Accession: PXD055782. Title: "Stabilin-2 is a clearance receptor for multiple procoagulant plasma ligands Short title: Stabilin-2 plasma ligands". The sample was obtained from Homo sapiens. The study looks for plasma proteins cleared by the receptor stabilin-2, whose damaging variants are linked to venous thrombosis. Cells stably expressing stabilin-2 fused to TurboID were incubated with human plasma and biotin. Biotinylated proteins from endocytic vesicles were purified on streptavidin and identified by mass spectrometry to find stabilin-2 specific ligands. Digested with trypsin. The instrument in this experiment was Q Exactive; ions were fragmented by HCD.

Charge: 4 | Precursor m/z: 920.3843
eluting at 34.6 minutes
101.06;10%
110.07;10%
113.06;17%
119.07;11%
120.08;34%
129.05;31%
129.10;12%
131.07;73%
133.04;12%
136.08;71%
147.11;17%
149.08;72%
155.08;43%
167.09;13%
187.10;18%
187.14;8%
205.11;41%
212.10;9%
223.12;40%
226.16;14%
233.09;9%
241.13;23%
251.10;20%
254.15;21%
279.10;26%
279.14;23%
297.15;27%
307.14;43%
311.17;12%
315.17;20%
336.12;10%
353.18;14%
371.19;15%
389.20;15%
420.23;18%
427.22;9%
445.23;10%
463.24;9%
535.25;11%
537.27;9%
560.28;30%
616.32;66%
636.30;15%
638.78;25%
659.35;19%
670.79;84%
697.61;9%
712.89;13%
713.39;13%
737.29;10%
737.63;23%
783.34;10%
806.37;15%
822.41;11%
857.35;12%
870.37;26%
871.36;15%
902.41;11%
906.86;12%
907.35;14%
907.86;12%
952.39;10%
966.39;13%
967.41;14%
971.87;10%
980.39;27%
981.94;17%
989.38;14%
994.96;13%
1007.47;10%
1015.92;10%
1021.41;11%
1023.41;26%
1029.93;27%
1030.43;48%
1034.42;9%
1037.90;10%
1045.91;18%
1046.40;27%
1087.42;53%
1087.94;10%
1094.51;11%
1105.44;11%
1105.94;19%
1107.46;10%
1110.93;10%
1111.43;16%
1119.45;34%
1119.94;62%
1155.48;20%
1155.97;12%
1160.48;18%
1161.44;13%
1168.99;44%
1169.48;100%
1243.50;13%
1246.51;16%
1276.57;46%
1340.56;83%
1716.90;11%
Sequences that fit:
* YDGPGQSHC[+57.0215]EC[+57.0215]KEHYQNFVPGVGC[+57.0215]SM[+15.9949]TDIC[+57.0215]K isolated at M+2 | tentative, 60%
* YDGPGQ[+0.9840]SHC[+57.0215]EC[+57.0215]KEHYQNFVPGVGC[+57.0215]SM[+15.9949]TDIC[+57.0215]K isolated at M+1 | doubtful, 15%
* YDGPGQSHC[+57.0215]EC[+57.0215]KEHYQ[+0.9840]NFVPGVGC[+57.0215]SM[+15.9949]TDIC[+57.0215]K isolated at M+1 | doubtful, 10%
* another sequence or form | doubtful, 15%
Either deamidation, or the instrument picked a heavier isotope.
Protein: Stabilin-2 (STAB2, Q8WWQ8) | Protein positions: 297-327 | Species: Homo sapiens
Fragment matches under the best match: 1169.48 y_10-NH3; 670.79 y_12^2; 1340.56 y_12; 136.08 imm Y; 1119.94 b_18^2+i; 1087.42 y_9; 1276.57 y_12-CH4SO; 1168.99 b_19^2; 307.14 y_2; 1119.45 b_18^2; 120.08 imm F; 1046.40 b_17^2+i; 279.10 b_2; 870.37 y_7; 638.78 y_12-CH4SO^2; 254.15 internal VPG; 251.10 a_2; 1160.48 b_19-NH3^2; 1045.91 b_17^2; 420.23 y_3; 147.11 y_1; 1111.43 b_18-NH3^2+i; 806.37 y_7-CH4SO; 636.30 y_5; 1243.50 y_11; 133.04 imm C(cam); 311.17 internal PGVG; 129.10 y_1-H2O; 535.25 y_4; 783.34 y_6; 336.12 b_3; 1110.93 b_18-NH3^2; 110.07 imm H; 697.61 b_17^3; 212.10 internal GPG